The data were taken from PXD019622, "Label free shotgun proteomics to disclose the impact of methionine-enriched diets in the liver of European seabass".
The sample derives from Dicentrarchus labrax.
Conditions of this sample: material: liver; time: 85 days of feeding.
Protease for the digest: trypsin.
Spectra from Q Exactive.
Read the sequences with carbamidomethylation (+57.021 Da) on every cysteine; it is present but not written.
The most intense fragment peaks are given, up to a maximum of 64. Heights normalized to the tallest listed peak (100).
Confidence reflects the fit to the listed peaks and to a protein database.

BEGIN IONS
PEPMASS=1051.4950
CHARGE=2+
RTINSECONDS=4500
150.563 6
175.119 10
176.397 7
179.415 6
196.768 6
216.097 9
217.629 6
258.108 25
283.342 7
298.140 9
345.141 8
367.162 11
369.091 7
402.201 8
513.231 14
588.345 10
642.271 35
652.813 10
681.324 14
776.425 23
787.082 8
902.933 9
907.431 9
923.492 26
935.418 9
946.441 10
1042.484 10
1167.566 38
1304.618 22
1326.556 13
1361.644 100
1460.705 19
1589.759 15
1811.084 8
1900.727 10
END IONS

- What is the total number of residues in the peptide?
  19 residues.

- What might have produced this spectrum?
  (-17.03)-QVSSQEVGHDEFSTQTLAR 0.99

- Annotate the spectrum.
  175.12 (y1), 216.10 (internal SQ), 258.11 (internal QE), 298.14 (b3), 345.14 (internal SQE), 367.16 (b4-H2O), 402.20 (internal VSSQ), 513.23 (b5), 588.35 (y5), 642.27 (b6), 652.81 (y11^2+), 681.32 (y12^2+), 776.43 (y7), 902.93 (y16^2+), 907.43 (a9), 923.49 (y8), 935.42 (b9), 946.44 (y17^2+), 1042.48 (precursor-H2O^2+), 1167.57 (y10), 1304.62 (y11), 1326.56 (b12), 1361.64 (y12), 1460.71 (y13), 1589.76 (y14)

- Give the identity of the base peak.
  m/z 1361.644 is due to y12, that is, the last 12 residues (GHDEFSTQTLAR), charge 1+.

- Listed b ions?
  b3, b5, b6, b9 and b12.

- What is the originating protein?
  Spectrin beta chain (sptbn2, A0A8C4DBY1), residues 804 to 822.

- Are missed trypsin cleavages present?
  Missed sites: 0.